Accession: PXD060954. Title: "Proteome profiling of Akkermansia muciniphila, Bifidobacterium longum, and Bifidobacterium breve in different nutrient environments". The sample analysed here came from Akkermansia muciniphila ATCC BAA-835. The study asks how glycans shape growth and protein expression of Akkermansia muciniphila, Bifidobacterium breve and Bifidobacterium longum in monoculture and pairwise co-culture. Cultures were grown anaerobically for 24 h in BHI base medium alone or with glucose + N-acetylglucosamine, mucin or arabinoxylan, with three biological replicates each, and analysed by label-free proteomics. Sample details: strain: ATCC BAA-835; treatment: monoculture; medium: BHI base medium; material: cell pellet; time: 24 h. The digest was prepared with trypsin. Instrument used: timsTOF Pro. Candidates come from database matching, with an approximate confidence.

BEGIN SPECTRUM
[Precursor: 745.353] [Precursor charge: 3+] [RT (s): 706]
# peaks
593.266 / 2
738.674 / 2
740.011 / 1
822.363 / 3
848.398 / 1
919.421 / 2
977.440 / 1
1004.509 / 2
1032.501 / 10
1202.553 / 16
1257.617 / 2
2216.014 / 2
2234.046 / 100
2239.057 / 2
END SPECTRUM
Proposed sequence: KGC(+57.02)NHGPAPIPQEGNWTQSR (0.90)
Modifications: carbamidomethylation on C3
Explained intensity: 95%
Bonds covered: 5 of 19
Organism: Akkermansia muciniphila
Observed mass: 2233.037 Da
Annotation:
848.398  y7
977.440  y8
1202.553  y10
822.363  b8
919.421  b9
1032.501  b10
1257.617  b12
593.266  y10-NH3²⁺
1004.509  a10
2234.046  precursor